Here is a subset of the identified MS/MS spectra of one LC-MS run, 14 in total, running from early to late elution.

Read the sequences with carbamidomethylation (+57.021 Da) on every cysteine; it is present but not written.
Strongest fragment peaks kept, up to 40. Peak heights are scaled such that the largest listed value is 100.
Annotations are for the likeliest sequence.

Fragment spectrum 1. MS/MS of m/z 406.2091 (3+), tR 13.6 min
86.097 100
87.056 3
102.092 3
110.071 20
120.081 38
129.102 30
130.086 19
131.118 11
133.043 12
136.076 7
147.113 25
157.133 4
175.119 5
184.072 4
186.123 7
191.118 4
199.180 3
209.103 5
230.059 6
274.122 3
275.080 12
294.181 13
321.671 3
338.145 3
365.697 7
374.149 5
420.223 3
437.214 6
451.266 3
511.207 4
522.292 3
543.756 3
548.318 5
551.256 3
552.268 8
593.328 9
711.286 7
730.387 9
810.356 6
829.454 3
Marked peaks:
y1 +K	147.113
y2 +F	294.181
y4 +EV	522.292
y5 +A	593.328
y6 +H	730.387
y6++	365.697
y7 +V	829.454
y9++ +CN	552.268
b2 +LC	274.122
y1-H2O	129.102
y1-NH3	130.086
y9-NH3++	543.756
int. HA	209.103
int. CN	275.080
int. HAE	338.145
int. CNV	374.149
int. VHAE	437.214
int. CNVH	511.207
imm L/I	86.097
imm N	87.056
imm H	110.071
imm F	120.081
imm C(cam)	133.043
Suggested sequence: LCNVHAEVFK, probability 0.99
Species: Tepidimicrobium xylanilyticum; Residues whose order the peaks leave open: E7-V8

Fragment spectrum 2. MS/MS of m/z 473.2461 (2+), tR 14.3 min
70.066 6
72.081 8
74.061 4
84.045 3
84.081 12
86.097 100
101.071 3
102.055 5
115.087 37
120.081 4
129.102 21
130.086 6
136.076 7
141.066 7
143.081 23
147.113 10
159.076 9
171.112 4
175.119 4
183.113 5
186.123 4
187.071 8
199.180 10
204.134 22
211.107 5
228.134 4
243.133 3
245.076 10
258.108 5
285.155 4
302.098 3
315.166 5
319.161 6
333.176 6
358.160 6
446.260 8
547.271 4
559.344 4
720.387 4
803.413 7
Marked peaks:
y1 +K	147.113
b2 +AD	187.071
b3 +D	302.098
y1-H2O	129.102
y1-NH3	130.086
a2	159.076
imm V	72.081
imm K-NH3	84.081
imm L/I	86.097
Suggested sequence: ADDADVVLK, probability 0.90
Species: Methanothermobacter thermautotrophicus; Residues whose order the peaks leave open: A1-D2, A4-L8

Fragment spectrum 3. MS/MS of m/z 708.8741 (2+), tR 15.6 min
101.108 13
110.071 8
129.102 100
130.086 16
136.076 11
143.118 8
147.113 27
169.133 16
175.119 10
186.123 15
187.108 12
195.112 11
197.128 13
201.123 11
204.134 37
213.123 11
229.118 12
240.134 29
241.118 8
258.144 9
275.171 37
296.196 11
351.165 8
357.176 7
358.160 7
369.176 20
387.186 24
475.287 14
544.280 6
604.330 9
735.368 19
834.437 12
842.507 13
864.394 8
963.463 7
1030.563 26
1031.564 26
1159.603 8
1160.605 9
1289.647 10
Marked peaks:
y1 +K	147.113
y2 +G	204.134
y3 +A	275.171
y5 +SI	475.287
y6 +E	604.330
y7 +M	735.368
y8 +V	834.437
y10 +PV	1030.563
y11 +E	1159.603
b2 +KE	258.144
b3 +E	387.186
y1-H2O	129.102
y1-NH3	130.086
y2-H2O	186.123
y2-NH3	187.108
b2-H2O	240.134
b2-NH3	241.118
b3-H2O	369.176
a1	101.108
int. PV-CO	169.133
int. PV	197.128
int. SI	201.123
int. PVV	296.196
y10 isotope	1031.564
y11 isotope	1160.605
Suggested sequence: KEEPVVMESIAGK, probability 0.99
Species: Acetivibrio thermocellus; Residues whose order the peaks leave open: K1-E2, P4-V5, S9-I10

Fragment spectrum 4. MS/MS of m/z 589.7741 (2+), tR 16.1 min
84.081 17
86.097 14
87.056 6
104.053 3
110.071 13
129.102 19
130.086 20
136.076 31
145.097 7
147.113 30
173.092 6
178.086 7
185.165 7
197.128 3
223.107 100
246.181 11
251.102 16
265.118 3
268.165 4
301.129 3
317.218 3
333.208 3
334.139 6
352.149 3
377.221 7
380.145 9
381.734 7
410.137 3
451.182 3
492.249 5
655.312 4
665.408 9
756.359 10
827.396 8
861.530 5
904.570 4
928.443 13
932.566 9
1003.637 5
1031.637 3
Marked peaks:
y1 +K	147.113
y2 +V	246.181
y3 +M	377.221
y4 +D	492.249
y5 +Y	655.312
y6 +T	756.359
y7 +A	827.396
y8 +T	928.443
b2 +SY	251.102
b3 +T	352.149
y1-H2O	129.102
y1-NH3	130.086
b3-H2O	334.139
a2	223.107
int. TA-CO	145.097
int. TA	173.092
int. YT	265.118
int. TYD	380.145
int. YDM	410.137
int. ATYD	451.182
imm K-NH3	84.081
imm M	104.053
imm Y	136.076
Suggested sequence: SYTATYDMVK, probability 0.99
Species: Acetivibrio thermocellus; Residues whose order the peaks leave open: S1-Y2
Likely co-fragmented peptide: RPLQGIPVAVK [z=2] - y3 317.218, b6 665.408, b8 861.530, b9 932.566, b10 1031.637

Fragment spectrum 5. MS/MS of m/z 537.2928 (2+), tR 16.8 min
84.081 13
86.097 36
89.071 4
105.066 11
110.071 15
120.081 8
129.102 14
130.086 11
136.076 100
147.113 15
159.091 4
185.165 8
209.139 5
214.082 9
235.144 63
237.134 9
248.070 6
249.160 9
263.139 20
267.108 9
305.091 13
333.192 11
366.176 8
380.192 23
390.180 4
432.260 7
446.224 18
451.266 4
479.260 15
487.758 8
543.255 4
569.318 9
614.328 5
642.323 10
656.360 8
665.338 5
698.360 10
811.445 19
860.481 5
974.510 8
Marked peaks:
y1 +K	147.113
y2 +W	333.192
y3 +V	432.260
y4 +H	569.318
y5 +E	698.360
y6 +L	811.445
y7 +Y	974.510
y7++	487.758
b2 +VY	263.139
b5 +LEH	642.323
y1-H2O	129.102
y1-NH3	130.086
a2	235.144
a5	614.328
int. HV-CO	209.139
int. HV	237.134
int. EH	267.108
int. EHV	366.176
int. LEH	380.192
int. LEHV	479.260
int. YLEH	543.255
imm K-NH3	84.081
imm L/I	86.097
imm H	110.071
imm Y	136.076
imm W	159.091
Suggested sequence: VYLEHVWK, probability 0.99
Species: Coprothermobacter proteolyticus; Residues whose order the peaks leave open: none

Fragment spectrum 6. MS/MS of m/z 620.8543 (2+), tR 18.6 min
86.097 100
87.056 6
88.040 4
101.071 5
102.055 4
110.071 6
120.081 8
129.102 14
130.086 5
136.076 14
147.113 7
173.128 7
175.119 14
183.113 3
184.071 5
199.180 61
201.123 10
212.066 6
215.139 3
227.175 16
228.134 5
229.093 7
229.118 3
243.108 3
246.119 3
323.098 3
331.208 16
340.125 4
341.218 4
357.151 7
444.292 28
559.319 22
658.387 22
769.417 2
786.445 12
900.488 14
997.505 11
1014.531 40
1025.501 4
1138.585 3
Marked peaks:
y1 +R	175.119
y3 +GV	331.208
y4 +I	444.292
y5 +D	559.319
y6 +V	658.387
y7 +Q	786.445
y8 +N	900.488
y9 +N	1014.531
b2 +LI	227.175
b3 +N	341.218
y7-NH3	769.417
y9-NH3	997.505
a2	199.180
int. DI-CO	201.123
int. IN	228.134
int. NN	229.093
int. DI	229.118
int. NQ	243.108
int. NNQ	357.151
imm L/I	86.097
imm N	87.056
imm D	88.040
imm Q	101.071
Suggested sequence: LINNQVDIGVR, probability 0.99
Species: Thermoclostridium stercorarium; Residues whose order the peaks leave open: G9-V10

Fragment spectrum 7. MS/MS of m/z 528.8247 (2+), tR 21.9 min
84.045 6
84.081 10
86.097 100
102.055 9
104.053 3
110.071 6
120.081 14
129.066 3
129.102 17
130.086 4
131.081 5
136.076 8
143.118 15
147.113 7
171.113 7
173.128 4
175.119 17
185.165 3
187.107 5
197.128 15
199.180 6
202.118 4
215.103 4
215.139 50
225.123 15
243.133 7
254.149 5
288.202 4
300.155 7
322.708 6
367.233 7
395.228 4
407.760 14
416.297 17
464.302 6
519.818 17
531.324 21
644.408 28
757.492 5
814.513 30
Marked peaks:
y1 +R	175.119
y2 +I	288.202
y3 +K	416.297
y4 +D	531.324
y5 +L	644.408
y5++	322.708
y6 +L	757.492
y7 +G	814.513
y7++	407.760
y8++ +L	464.302
b2 +EL	243.133
b3 +G	300.155
b2-H2O	225.123
b4-H2O	395.228
a1	102.055
a2	215.139
precursor-H2O++	519.818
int. LG-CO	143.118
int. LG	171.113
imm E-H2O	84.045
imm K-NH3	84.081
imm L/I	86.097
Suggested sequence: ELGLLDKIR, probability 0.99
Species: Methanothermobacter thermautotrophicus; Residues whose order the peaks leave open: none

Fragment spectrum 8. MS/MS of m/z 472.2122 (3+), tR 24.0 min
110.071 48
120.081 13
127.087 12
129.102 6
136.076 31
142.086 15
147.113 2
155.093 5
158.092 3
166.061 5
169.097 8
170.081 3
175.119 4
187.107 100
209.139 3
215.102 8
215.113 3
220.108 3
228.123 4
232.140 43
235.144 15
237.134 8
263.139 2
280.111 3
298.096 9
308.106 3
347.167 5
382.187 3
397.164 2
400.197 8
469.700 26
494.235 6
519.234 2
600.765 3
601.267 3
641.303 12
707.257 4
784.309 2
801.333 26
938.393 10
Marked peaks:
y1 +R	175.119
y2 +G	232.140
y3 +D	347.167
y4 +F	494.235
y5 +F	641.303
y6 +C	801.333
y7 +H	938.393
y7++	469.700
y8++ +V	519.234
y9++ +Y	600.765
b2 +DV	215.102
y1-NH3	158.092
y2-NH3	215.113
y6-NH3	784.309
a2	187.107
int. VH-CO	209.139
int. VY-CO	235.144
int. VH	237.134
int. VY	263.139
int. CF-CO	280.111
int. HC	298.096
int. CF	308.106
int. VHC	397.164
int. YVH	400.197
imm H	110.071
imm F	120.081
imm Y	136.076
y9++ isotope	601.267
Suggested sequence: DVYVHCFFDGR, probability 0.99
Species: Acetivibrio thermocellus; Residues whose order the peaks leave open: D1-V2

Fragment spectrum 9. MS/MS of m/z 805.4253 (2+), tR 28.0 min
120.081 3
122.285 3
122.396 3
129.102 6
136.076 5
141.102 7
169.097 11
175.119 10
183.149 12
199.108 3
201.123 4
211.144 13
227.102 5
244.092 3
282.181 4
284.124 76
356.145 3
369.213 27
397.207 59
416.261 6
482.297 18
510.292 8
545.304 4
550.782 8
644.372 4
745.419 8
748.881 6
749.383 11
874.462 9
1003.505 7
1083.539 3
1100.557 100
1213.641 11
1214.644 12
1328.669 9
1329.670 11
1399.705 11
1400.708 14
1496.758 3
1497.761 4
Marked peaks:
y1 +R	175.119
y3 +QI	416.261
y4 +E	545.304
y5 +V	644.372
y6 +T	745.419
y7 +E	874.462
y8 +E	1003.505
y9 +P	1100.557
y9++	550.782
y10 +L	1213.641
y11 +D	1328.669
y12 +A	1399.705
y13 +P	1496.758
y13++	748.881
b2 +IP	211.144
b3 +A	282.181
b4 +D	397.207
b5 +L	510.292
y9-NH3	1083.539
a2	183.149
a4	369.213
a5	482.297
int. PA-CO	141.102
int. PA	169.097
int. PE-CO	199.108
int. TV	201.123
int. PE	227.102
int. PAD	284.124
int. PEE	356.145
y13++ isotope	749.383
y10 isotope	1214.644
y11 isotope	1329.670
y12 isotope	1400.708
y13 isotope	1497.761
Suggested sequence: IPADLPEETVEQIR, probability 0.99
Species: Acetivibrio thermocellus; Residues whose order the peaks leave open: Q12-I13

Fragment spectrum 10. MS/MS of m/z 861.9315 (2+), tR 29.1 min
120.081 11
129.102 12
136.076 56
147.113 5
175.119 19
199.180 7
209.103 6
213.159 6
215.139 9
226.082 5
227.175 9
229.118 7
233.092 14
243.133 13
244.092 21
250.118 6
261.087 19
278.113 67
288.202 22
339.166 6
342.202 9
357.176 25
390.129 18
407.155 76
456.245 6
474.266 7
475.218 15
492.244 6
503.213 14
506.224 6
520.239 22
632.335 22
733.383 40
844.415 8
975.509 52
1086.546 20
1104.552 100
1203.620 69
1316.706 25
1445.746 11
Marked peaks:
y1 +R	175.119
y2 +I	288.202
y4 +GE	474.266
y6 +AS	632.335
y7 +T	733.383
y9 +IE	975.509
y10 +E	1104.552
y11 +V	1203.620
y12 +L	1316.706
y13 +E	1445.746
b2 +YN	278.113
b3 +E	407.155
b4 +L	520.239
y10-H2O	1086.546
b2-NH3	261.087
b3-NH3	390.129
b4-NH3	503.213
b7-NH3	844.415
a2	250.118
a4	492.244
int. LV	213.159
int. EL-CO	215.139
int. NE-H2O	226.082
int. VE	229.118
int. EL	243.133
int. NE	244.092
int. NEL-H2O	339.166
int. ELV	342.202
int. NEL	357.176
int. NELV	456.245
imm Y	136.076
Suggested sequence: YNELVEIETASGEIR, probability 0.99
Species: Tepidanaerobacter acetatoxydans; Residues whose order the peaks leave open: Y1-N2, I7-E8, A10-S11, G12-E13

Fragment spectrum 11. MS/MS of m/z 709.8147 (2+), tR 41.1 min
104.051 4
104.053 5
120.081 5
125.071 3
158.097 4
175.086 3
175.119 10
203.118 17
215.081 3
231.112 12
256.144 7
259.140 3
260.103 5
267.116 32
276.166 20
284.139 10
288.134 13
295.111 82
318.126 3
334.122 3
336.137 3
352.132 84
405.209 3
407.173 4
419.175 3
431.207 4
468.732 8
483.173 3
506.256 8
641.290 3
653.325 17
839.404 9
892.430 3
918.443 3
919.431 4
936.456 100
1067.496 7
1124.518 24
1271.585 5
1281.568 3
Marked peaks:
y1 +R	175.119
y2 +T	276.166
y3 +E	405.209
y4 +T	506.256
y5 +F	653.325
y6 +W	839.404
y7 +P	936.456
y7++	468.732
y8 +M	1067.496
y9 +G	1124.518
y10 +F	1271.585
b2 +M[+15.9949]F	295.111
b3 +G	352.132
b4 +M	483.173
y2-NH3	259.140
y7-H2O	918.443
y7-NH3	919.431
b2-CH4SO	231.112
b3-CH4SO	288.134
b3-H2O	334.122
b4-CH4SO	419.175
a2	267.116
int. PW-CO	256.144
int. PW	284.139
int. FGM	336.137
int. PWF	431.207
imm M	104.053
imm F	120.081
Suggested sequence: M[+15.9949]FGMPWFTETR, probability 0.99
Species: Acetivibrio thermocellus; Residues whose order the peaks leave open: none

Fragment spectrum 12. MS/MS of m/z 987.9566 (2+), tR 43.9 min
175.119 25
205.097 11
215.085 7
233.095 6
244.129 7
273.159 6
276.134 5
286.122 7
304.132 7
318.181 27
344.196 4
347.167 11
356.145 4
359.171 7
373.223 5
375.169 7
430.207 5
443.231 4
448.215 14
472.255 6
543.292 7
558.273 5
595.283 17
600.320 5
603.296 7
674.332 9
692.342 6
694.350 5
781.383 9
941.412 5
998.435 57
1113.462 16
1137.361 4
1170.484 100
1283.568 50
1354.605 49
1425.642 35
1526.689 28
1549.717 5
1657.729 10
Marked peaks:
y1 +R	175.119
y3 +GD	347.167
y4 +T	448.215
y5 +F	595.283
y6 +V	694.350
y7 +S	781.383
y8 +C	941.412
y9 +G	998.435
y10 +D	1113.462
y11 +G	1170.484
y12 +L	1283.568
y13 +A	1354.605
y14 +A	1425.642
y15 +T	1526.689
y16 +M	1657.729
b2 +FG	205.097
b3 +I	318.181
b7	692.342
y4-H2O	430.207
b6-H2O	603.296
b7-H2O	674.332
int. MT-H2O	215.085
int. MT	233.095
int. TAA	244.129
int. MTA-H2O	286.122
int. MTA	304.132
int. MTAA	375.169
Suggested sequence: FGIMTAALGDGCSVFTGDR, probability 0.99
Species: Acetivibrio thermocellus; Residues whose order the peaks leave open: F1-G2, G17-D18

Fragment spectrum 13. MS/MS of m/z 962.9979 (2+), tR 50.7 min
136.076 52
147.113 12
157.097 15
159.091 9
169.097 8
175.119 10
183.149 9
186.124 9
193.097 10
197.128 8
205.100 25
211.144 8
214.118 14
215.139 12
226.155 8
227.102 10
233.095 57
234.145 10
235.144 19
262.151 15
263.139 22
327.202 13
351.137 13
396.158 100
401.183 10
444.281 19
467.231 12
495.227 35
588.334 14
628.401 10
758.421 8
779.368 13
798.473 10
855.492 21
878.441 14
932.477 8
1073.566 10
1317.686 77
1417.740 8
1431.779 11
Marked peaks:
y1 +K	147.113
y2 +S	234.145
y4 +PI	444.281
y6 +GS	588.334
y8 +PI	798.473
y9 +G	855.492
y11 +SM	1073.566
y13 +PF	1317.686
b2 +TM	233.095
b3 +Y	396.158
b4 +V	495.227
a2	205.100
a4	467.231
int. IP-CO	183.149
int. IP	211.144
int. YV-CO	235.144
int. YV	263.139
imm Y	136.076
Suggested sequence: TMYVIPFSMGPIGSPISK, probability 0.99
Residues whose order the peaks leave open: T1-M2, P6-F7, S8-M9, P11-I12, G13-S14, P15-I16

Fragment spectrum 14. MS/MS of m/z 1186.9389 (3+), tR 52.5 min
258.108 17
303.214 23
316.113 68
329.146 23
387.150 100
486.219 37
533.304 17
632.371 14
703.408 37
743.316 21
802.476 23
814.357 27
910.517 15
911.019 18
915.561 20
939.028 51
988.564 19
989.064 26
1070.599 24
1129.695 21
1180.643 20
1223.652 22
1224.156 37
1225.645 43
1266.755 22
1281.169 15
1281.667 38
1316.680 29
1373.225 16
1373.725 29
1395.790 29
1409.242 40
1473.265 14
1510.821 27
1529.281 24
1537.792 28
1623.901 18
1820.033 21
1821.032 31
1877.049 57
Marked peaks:
y2 +KR	303.214
y4 +TE	533.304
y5 +V	632.371
y6 +A	703.408
y7 +V	802.476
y8 +L	915.561
y10 +TL	1129.695
y11 +H	1266.755
y12 +E	1395.790
y13 +D	1510.821
y14 +I	1623.901
y16 +PV	1820.033
y16++	910.517
y17 +G	1877.049
y17++	939.028
y18++ +V	988.564
y22++	1223.652
y23++ +D	1281.169
y24++ +A	1316.680
y25++ +L	1373.225
y27++ +EA	1473.265
b3 +DAE	316.113
b4 +A	387.150
b5 +V	486.219
b7 +QE	743.316
b8 +A	814.357
int. QE	258.108
int. QEA	329.146
y16++ isotope	911.019
y18++ isotope	989.064
y22++ isotope	1224.156
y23++ isotope	1281.667
y25++ isotope	1373.725
y16 isotope	1821.032
Suggested sequence: DAEAVQEALADSGYYVGPVIDEHTLLVAVTEKR, probability 0.99
Species: Coprothermobacter proteolyticus; Residues whose order the peaks leave open: D1-E3, S12-Y15, P18-V19, T24-L25, T30-E31, K32-R33

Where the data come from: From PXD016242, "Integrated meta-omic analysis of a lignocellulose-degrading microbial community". A cellulose-degrading, methane-producing microbial consortium (SEM1b) enriched from a biogas reactor was grown on spruce cellulose and sampled over its life cycle at eight time points in triplicate flasks. Metaproteomics, with metatranscriptomics and metabolomics, was used to estimate absolute protein and RNA levels and protein-to-RNA ratios per population over time. The sample: organism: SEM1b microbial consortium (Ruminiclostridium thermocellum, Coprothermobacter proteolyticus, Methanothermobacter thermautotrophicus and others); material: cells from culture; medium: spruce cellulose medium; time: 13 h. The peptides result from digestion with trypsin. MS/MS on Q Exactive, fragmentation by HCD.